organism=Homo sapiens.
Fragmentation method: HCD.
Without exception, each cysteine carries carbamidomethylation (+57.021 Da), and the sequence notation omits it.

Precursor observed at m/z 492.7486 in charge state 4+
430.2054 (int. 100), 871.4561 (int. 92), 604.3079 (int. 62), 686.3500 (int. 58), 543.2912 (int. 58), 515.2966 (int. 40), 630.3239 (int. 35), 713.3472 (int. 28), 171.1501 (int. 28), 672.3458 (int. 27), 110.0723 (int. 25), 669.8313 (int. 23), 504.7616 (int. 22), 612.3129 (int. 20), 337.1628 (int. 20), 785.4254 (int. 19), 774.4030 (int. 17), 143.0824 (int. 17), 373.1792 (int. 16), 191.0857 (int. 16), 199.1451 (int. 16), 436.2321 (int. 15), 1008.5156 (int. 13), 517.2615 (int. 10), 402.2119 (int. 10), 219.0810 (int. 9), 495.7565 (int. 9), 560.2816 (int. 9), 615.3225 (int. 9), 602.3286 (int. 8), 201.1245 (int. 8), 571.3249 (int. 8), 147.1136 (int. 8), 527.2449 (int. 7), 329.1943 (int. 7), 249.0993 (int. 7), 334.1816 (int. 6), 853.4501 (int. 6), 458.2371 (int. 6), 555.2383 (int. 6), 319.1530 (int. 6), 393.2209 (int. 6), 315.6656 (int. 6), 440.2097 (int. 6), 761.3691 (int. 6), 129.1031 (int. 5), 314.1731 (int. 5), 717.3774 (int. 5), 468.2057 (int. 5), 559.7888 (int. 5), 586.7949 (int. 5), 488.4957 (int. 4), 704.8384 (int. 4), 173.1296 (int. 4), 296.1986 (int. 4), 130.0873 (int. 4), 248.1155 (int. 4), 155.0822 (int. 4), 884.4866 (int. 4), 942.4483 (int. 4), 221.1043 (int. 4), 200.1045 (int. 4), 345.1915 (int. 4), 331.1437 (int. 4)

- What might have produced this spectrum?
    RSEGLSMAQHPGLSSGPEK - very high

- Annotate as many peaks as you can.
  147.1136	y1
517.2615	y5
717.3774	y7
774.4030	y8
871.4561	y9
436.2321	y9²⁺
1008.5156	y10
504.7616	y10²⁺
604.3079	y12²⁺
669.8313	y13²⁺
713.3472	y14²⁺
430.2054	b4
543.2912	b5
630.3239	b6
315.6656	b6²⁺
761.3691	b7
129.1031	y1-H2O
130.0873	y1-NH3
853.4501	y9-H2O
495.7565	y10-H2O²⁺
559.7888	y11-H2O²⁺
560.2816	y11-NH3²⁺
704.8384	y14-NH3²⁺
612.3129	b6-H2O
942.4483	b9-H2O
345.1915	a3
402.2119	a4
515.2966	a5
602.3286	a6
488.4957	precursor-NH3⁴⁺
155.0822	PG internal
173.1296	LS-CO internal
191.0857	SM-CO internal
200.1045	AQ internal
201.1245	LS internal
219.0810	SM internal
331.1437	MAQ internal
337.1628	AQH internal
468.2057	MAQH internal
110.0723	imm. H

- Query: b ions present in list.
  b4, b5, b6 and b7.